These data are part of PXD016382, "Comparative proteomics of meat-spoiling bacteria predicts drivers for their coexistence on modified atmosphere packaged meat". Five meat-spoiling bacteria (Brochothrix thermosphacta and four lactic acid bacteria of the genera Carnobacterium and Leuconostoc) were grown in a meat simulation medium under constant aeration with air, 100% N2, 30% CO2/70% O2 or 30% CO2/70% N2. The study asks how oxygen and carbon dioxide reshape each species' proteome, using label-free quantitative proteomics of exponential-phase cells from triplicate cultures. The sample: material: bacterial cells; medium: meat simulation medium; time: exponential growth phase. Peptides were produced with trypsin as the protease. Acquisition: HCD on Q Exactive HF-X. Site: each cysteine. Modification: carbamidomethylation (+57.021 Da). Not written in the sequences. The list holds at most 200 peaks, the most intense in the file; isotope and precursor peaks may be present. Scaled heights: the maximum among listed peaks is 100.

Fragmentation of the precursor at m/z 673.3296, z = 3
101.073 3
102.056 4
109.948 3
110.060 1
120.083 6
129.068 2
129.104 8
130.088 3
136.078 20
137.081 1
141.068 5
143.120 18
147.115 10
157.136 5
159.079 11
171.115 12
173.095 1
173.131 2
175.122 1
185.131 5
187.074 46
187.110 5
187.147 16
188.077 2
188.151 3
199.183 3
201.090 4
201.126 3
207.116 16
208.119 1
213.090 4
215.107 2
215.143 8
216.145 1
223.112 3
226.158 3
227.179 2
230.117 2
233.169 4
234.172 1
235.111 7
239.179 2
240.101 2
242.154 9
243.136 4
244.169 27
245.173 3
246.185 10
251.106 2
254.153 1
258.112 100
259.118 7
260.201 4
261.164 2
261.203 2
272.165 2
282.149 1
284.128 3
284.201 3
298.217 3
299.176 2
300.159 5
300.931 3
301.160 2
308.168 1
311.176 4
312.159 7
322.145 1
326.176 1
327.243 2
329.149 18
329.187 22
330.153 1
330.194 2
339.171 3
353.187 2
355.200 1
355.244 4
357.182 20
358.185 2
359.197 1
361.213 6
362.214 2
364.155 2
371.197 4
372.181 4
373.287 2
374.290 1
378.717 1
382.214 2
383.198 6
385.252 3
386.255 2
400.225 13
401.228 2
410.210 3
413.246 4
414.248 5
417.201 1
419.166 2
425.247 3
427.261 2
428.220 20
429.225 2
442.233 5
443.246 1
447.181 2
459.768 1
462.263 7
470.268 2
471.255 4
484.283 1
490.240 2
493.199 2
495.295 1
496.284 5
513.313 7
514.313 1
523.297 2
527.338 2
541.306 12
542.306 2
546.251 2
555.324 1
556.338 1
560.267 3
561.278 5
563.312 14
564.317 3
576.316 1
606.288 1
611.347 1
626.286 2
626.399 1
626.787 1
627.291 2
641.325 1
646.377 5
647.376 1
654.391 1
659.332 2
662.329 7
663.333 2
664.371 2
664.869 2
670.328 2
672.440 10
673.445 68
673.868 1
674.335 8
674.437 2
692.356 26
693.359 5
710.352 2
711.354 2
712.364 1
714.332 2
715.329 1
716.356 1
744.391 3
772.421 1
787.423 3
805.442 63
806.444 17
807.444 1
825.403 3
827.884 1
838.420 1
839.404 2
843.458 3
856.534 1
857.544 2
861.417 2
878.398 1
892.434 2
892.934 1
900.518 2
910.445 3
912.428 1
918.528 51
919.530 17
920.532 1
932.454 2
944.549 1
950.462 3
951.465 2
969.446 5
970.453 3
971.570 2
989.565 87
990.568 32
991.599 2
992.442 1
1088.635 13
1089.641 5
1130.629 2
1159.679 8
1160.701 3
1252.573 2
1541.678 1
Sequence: AYEELKDTVGSYTAMDPK
Assignment confidence: 90%
Elemental formula: C88H136N20O32S; Calculated mass: 2016.9350 Da; Error: +15.8 ppm; Share of listed intensity explained: 12%; Bond coverage: 13 of 17; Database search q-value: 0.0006; Source protein: Penicillin-binding transpeptidase domain-containing protein (CNY62_03105, A0A1D2LX13); Residues: 354-371; Observed mass: 2016.967 Da; Residues the ladder does not order: A1-Y2, K6-T8, S11-Y12
Labelled peaks: 102.056 is E immonium, 129.104 is y1-H2O, 130.088 is y1-NH3, 136.078 is Y immonium, 137.081 is Y immonium isotope, 147.115 is y1, 207.116 is a2, 208.119 is a2 isotope, 226.158 is y2-H2O, 235.111 is b2, 244.169 is y2, 245.173 is y2 isotope, 359.197 is y3, 364.155 is b3, 490.240 is y4, 493.199 is b4, 561.278 is y5, 606.288 is b5, 662.329 is y6, 663.333 is y6 isotope, 892.434 is y16(2+), 892.934 is y16(2+) isotope, 912.428 is y8, 932.454 is b8-H2O, 950.462 is b8, 951.465 is b8 isotope, 969.446 is y9, 970.453 is y9 isotope
Likely co-fragmented peptide: GEAVAIIETTDVK [z=2] - 187.074 is b2, 246.185 is y2, 258.112 is b3, 357.182 is b4, 361.213 is y3, 428.220 is b5, 462.263 is y4, 541.306 is b6, 563.312 is y5, 654.391 is b7, 692.356 is y6, 805.442 is y7, 918.528 is y8, 989.565 is y9, 1088.635 is y10, 1159.679 is y11